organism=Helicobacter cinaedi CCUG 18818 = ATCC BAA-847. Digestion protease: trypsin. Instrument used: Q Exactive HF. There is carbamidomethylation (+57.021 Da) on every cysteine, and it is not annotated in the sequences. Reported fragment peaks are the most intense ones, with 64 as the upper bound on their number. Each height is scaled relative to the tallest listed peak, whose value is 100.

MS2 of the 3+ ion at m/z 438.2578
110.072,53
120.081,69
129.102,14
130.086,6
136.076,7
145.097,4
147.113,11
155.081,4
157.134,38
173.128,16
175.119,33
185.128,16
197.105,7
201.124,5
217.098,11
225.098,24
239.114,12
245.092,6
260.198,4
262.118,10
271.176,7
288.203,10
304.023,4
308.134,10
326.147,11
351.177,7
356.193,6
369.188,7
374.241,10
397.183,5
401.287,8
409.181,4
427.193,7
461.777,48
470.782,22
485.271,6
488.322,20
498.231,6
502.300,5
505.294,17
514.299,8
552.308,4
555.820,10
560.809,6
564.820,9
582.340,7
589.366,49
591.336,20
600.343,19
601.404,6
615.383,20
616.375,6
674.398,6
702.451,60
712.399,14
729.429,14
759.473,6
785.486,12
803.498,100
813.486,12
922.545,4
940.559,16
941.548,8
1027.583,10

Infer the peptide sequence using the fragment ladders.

Precursor at m/z 438.2578 and 3+, hence neutral mass 1311.752 Da.

y series from the C-terminal end, starting value H2O + H+ (19.018):
y1 175.119: +156.101 = R
y2 288.203: +113.084 = L/I
y3 401.287: +113.084 = L/I
y4 488.322: +87.035 = S
y5 589.366: +101.044 = T
y6 702.451: +113.085 = L/I
y7 803.498: +101.047 = T
y8 940.559: +137.061 = H
y9 1027.583: +87.024 = S
Last y ion to whole peptide (MH+): 285.18 = an unread stretch

Partial sequence: (285.18 Da)SHTLTSLLR. Mass does not tell L from I, so L stands for either.

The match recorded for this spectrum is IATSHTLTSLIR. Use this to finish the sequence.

The gap of 285.18 is IAT, calculated 285.169.
Peptide mass: 1311.751 Da (calculated).

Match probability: 99%
Labelled peaks:
110.072: imm. H
157.134: a(2)
173.128: int(SL-CO)
175.119: y(1)
185.128: b(2)
197.105: int(SH-CO)
201.124: int(SL)
225.098: int(SH)
239.114: int(HT)
271.176: y(2)-NH3
288.203: y(2)
308.134: int(TSH-H2O)
326.147: int(TSH)
397.183: int(ATSH)
401.287: y(3)
427.193: int(TSHT)
461.777: y(8)-H2O++
470.782: y(8)++
488.322: y(4)
505.294: y(9)-H2O++
514.299: y(9)++
555.820: y(10)-H2O++
564.820: y(10)++
589.366: y(5)
591.336: y(11)-H2O++
600.343: y(11)++
702.451: y(6)
785.486: y(7)-H2O
803.498: y(7)
922.545: y(8)-H2O
940.559: y(8)
1027.583: y(9)
Probably mixed in: FNLQNLK [z=2] - y(1) 147.113, y(2) 260.198, b(2) 262.118, y(3) 374.241, y(4) 502.300, y(5) 615.383, y(6) 729.429